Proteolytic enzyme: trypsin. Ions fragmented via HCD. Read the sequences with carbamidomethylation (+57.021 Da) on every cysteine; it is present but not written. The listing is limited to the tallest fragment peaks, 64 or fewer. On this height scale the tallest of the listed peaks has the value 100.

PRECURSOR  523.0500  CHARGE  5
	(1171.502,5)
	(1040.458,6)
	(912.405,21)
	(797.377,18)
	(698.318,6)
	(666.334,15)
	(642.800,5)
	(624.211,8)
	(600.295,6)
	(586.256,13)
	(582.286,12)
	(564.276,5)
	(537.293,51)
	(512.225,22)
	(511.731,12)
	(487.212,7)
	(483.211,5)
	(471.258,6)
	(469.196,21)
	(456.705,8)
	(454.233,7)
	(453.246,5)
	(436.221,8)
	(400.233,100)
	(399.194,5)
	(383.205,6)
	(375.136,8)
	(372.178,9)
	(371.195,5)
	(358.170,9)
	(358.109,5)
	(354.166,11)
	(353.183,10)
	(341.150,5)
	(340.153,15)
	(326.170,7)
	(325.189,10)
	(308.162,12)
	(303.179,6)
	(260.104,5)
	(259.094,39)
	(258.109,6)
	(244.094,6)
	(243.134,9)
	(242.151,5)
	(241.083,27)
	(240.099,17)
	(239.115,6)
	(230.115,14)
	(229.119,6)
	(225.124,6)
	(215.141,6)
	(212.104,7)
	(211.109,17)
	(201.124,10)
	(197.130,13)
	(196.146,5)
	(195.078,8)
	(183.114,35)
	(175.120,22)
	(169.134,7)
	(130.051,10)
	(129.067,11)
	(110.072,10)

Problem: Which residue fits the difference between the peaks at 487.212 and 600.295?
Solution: The gap equals 113.083 and corresponds to leucine or isoleucine (L/I), which has a residue mass of 113.084.

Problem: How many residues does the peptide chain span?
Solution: 21 residues in total.

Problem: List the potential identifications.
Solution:
1. EVEELEQLTQQLMQDMEHPQR (almost certain)

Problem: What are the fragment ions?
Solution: 400.233 (y3) | 537.293 (y4) | 259.094 (int EE) | 241.083 (int EE-H2O) | 512.225 (y8-NH3²⁺) | 175.120 (y1) | 912.405 (y7) | 469.196 (b4-H2O) | 797.377 (y6) | 240.099 (int EQ-H2O) | 211.109 (b2-H2O) | 666.334 (y5) | 340.153 (b3-H2O) | 230.115 (int TQ) | 586.256 (y9²⁺) | 197.130 (int LT-H2O) | 582.286 (b5-H2O) | 511.731 (y8-H2O²⁺) | 354.166 (int EEL-H2O) | 110.072 (H immonium) | 201.124 (a2) | 353.183 (int LEQ-H2O) | 243.134 (int EL) | 372.178 (int EEL) | 375.136 (int MQD) | 456.705 (y7²⁺) | 487.212 (b4) | 212.104 (int TQ-H2O) | 471.258 (int QLTQ) | 383.205 (y3-NH3) | 244.094 (int QD) | 215.141 (int LT) | 303.179 (y2) | 229.119 (b2) | 1040.458 (y8) | 225.124 (int EL-H2O) | 600.295 (b5) | 258.109 (int EQ) | 698.318 (y11-NH3²⁺) | 242.151 (int QL) | 399.194 (y6²⁺) | 642.800 (y10²⁺) | 371.195 (int LEQ) | 1171.502 (y9)

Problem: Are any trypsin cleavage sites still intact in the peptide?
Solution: It has none.

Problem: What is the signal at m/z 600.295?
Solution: At m/z 600.295 the ion is b5, which denotes the first 5 residues (EVEEL), charge 1+.

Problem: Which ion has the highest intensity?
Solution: The ion at m/z 400.233 is y3, corresponding to the last 3 residues (PQR), charge 1+.

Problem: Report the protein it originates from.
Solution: Zyxin (ZYX, Q15942), residues 355 to 375.